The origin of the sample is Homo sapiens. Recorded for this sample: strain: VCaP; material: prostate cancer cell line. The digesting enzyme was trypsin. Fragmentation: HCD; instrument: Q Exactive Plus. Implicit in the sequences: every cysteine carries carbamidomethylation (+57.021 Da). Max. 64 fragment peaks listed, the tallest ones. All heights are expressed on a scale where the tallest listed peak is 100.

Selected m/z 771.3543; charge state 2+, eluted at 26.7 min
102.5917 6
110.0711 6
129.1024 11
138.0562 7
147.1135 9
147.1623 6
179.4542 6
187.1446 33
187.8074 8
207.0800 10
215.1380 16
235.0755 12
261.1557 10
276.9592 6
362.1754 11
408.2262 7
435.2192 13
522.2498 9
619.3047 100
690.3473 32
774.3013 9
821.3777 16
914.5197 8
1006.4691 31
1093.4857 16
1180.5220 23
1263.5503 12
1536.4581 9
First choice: TLM[Oxidation]SSGQMAPSSSNK
Conf.: confident
Chemical formula: C60H104N18O25S2; Precursor error: +5.1 ppm; Intensity explained: 82%; Cleavages seen: 11 of 14; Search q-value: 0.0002; Protein match: Proteasome adapter and scaffold protein ECM29 (ECPAS, Q5VYK3); Species: Homo sapiens
Matched peaks: 129.1024 -> y1-H2O; 147.1135 -> y1; 187.1446 -> a2; 207.0800 -> internal M[Oxidation]S-CO; 215.1380 -> b2; 235.0755 -> internal M[Oxidation]S; 261.1557 -> y2; 362.1754 -> b3; 435.2192 -> y4; 522.2498 -> y5; 619.3047 -> y6; 690.3473 -> y7; 821.3777 -> y8; 1006.4691 -> y10; 1093.4857 -> y11; 1180.5220 -> y12; 1263.5503 -> b13-H2O